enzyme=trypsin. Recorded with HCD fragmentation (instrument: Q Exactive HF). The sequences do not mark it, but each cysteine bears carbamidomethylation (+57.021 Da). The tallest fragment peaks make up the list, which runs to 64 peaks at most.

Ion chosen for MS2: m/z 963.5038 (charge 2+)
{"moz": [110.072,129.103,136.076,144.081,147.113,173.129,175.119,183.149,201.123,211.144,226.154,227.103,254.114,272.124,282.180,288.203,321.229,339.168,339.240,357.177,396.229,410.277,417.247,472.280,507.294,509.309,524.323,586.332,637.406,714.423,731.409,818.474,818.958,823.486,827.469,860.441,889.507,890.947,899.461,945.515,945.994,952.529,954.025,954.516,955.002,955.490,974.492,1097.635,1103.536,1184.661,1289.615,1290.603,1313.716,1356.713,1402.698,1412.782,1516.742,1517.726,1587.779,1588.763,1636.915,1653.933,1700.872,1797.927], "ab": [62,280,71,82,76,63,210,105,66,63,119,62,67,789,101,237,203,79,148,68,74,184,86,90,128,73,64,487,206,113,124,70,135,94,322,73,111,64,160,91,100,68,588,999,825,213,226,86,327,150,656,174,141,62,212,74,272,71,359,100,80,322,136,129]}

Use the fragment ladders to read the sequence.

Precursor m/z 963.5038, charge 2+, neutral mass 1924.993 Da.

y ladder, starting at 19.018 for water plus a proton, read from the C-terminus:
y1 175.119: +156.101 = R
y2 288.203: +113.084 = L/I
y3 417.247: +129.044 = E
y(n) 731.409: +314.162 = a gap that fits K + W (order open)
y(n) 974.492: +243.083 = a gap that fits D + Q, or E + N, or G + W (order open)
y(n) 1103.536: +129.044 = E
y(n) 1289.615: +186.079 = W
y(n) 1402.698: +113.083 = L/I
y(n) 1516.742: +114.044 = N
y(n) 1587.779: +71.037 = A
y(n) 1700.872: +113.093 = L/I
y(n) 1797.927: +97.055 = P
Step from the last y ion to MH+: 128.07 = K

Reading from the N-terminal end, the b series starts at a proton (1.007):
b2 226.154: +225.147 = a gap that fits K + P (order open)
b3 339.240: +113.086 = L/I
b4 410.277: +71.037 = A
b5 524.323: +114.046 = N
b6 637.406: +113.083 = L/I
b7 823.486: +186.080 = W
b8 952.529: +129.043 = E

Partial sequence: KPLANLWE{243.083}{314.162}ELR. Read L as L or I.

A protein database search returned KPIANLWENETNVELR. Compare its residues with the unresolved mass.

Gap 243.083 -> NE (243.086)
Gap 314.162 -> TNV (314.159)
The whole peptide comes to 1925.001 Da, against 1924.993 measured.

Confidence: 99%
Fragment annotation: y1 (175.119), y2 (288.203), y3 (417.247), y6 (731.409), y8 (974.492), y9 (1103.536), y10 (1289.615), y11 (1402.698), y12 (1516.742), y13 (1587.779), y14 (1700.872), y15 (1797.927), y15 2+ (899.461), b2 (226.154), b3 (339.240), b4 (410.277), b5 (524.323), b6 (637.406), b7 (823.486), b8 (952.529), y15-NH3 2+ (890.947), b3-H2O (321.229), b5-NH3 (507.294), precursor-NH3 2+ (955.002), PI-CO internal (183.149), PI internal (211.144), PIA internal (282.180), PIANL internal (509.309)